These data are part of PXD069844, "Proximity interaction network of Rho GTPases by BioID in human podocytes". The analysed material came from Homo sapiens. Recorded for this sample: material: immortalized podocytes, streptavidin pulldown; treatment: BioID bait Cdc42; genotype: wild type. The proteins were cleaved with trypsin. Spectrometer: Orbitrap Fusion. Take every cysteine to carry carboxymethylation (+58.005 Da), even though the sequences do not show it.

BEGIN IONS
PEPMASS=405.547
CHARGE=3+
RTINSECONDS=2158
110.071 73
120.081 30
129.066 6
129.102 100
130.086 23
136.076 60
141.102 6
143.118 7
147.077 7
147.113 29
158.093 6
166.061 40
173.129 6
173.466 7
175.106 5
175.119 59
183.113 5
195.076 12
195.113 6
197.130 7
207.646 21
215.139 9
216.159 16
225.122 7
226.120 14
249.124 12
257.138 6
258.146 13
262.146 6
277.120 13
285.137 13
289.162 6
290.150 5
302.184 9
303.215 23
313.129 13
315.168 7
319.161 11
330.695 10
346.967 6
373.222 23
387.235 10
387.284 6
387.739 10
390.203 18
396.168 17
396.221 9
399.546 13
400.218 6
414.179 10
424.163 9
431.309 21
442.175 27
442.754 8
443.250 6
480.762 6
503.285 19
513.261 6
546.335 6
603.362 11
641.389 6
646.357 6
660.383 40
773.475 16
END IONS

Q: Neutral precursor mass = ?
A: Neutral mass: 1213.619 Da; formula: (m/z − 1.00728) × 3.

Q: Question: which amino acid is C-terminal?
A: R (arginine).

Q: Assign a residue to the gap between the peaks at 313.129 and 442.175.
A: Taking the difference yields 129.046, in agreement with glutamate (E), residue mass 129.043.

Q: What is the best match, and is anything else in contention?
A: (+27.99)-HFELGGDKKR (90%)

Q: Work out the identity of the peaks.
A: 175.119 = y1, 303.215 = y2, 431.309 = y3, 216.159 = y3++, 546.335 = y4, 603.362 = y5, 302.184 = y5++, 660.383 = y6, 330.695 = y6++, 773.475 = y7, 387.235 = y7++, 166.061 = b1, 313.129 = b2, 442.175 = b3, 158.093 = y1-NH3, 207.646 = y3-NH3++, 442.754 = y8-H2O++, 443.250 = y8-NH3++, 424.163 = b3-H2O, 285.137 = a2, 414.179 = a3, 399.546 = parent-H2O+++, 249.124 = internal FE-CO, 277.120 = internal FE, 390.203 = internal FEL, 110.071 = imm. H, 120.081 = imm. F

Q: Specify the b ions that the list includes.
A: b1, b2 and b3.

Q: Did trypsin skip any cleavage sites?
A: 2, on the C-terminal side of K8 and K9.